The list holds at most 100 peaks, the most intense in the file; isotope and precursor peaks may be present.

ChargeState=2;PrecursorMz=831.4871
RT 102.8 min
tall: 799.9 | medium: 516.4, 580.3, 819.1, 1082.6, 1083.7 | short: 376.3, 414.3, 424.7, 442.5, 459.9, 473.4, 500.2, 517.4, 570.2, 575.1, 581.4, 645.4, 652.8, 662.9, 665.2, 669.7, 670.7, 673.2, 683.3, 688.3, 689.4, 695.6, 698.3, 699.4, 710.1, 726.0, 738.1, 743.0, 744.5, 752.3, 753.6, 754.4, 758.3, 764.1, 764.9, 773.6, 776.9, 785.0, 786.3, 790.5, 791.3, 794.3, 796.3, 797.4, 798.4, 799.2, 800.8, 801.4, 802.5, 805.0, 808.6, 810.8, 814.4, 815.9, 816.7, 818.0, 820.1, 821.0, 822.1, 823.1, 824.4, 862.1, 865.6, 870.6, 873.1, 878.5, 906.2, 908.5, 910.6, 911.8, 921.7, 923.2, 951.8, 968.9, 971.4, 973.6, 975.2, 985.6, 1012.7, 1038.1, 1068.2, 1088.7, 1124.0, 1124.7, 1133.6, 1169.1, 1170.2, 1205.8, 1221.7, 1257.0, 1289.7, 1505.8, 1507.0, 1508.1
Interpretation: [+229.1629]-LVQQVLGN[+0.9840]GM[+15.9949]K[+229.1629], 80%
Neutral mass: 1660.960 Da
Identified fragments: 414.3 (a2), 580.3 (y3), 581.4 (y3 M+1), 752.3 (y5), 797.4 (b5), 798.4 (b5 M+1), 910.6 (b6), 1082.6 (b8)

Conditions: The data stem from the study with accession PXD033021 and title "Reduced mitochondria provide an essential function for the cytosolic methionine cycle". Organism: Paratrimastix pyriformis. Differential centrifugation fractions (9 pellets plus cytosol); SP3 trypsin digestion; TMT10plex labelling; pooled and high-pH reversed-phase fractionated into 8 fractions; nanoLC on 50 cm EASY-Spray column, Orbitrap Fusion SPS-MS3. Conditions of this sample: material: cells; tmt channels: differential centrifugation subcellular fractions (LOPIT). Enzymatic digestion was performed using trypsin. Instrument = Orbitrap Fusion; fragmentation = CID. Fragments were measured at unit resolution, so match them within 0.5 m/z.